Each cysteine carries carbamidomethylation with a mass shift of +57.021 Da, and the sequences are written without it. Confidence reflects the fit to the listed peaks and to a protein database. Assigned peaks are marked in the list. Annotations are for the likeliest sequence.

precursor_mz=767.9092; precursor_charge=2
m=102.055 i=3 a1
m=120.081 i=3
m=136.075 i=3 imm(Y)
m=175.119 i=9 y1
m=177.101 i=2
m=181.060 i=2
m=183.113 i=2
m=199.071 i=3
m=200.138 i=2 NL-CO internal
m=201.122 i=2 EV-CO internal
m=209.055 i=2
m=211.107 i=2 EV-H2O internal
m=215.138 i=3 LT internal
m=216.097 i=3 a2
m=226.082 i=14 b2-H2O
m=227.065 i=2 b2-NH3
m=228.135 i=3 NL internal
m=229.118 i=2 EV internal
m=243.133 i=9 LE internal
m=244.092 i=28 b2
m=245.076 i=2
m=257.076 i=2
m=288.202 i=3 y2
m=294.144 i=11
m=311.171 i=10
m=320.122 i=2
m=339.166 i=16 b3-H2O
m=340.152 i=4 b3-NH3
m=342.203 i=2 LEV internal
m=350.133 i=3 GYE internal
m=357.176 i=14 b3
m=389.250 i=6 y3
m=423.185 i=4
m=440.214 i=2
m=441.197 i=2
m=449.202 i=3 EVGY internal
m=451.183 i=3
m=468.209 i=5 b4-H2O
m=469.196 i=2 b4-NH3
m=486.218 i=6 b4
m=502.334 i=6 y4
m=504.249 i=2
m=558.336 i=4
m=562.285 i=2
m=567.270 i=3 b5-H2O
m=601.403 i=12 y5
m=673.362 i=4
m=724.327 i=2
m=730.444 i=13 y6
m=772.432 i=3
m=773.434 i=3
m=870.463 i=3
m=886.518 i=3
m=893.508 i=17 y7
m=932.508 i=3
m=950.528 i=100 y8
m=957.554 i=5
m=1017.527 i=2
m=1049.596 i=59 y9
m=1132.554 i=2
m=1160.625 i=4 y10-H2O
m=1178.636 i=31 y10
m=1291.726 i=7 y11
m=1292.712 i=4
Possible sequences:
  ENLEVGYEVLTIR (confident, 99%)
Precursor error: -0.0 ppm
Bonds covered: 11 of 12
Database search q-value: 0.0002
Observed mass: 1533.804 Da
Order taken from the database: E1-N2

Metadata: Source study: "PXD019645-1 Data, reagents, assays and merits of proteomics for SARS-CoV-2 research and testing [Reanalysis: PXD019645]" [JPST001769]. Enzyme used for proteolysis: trypsin. The instrument was Orbitrap Fusion Lumos.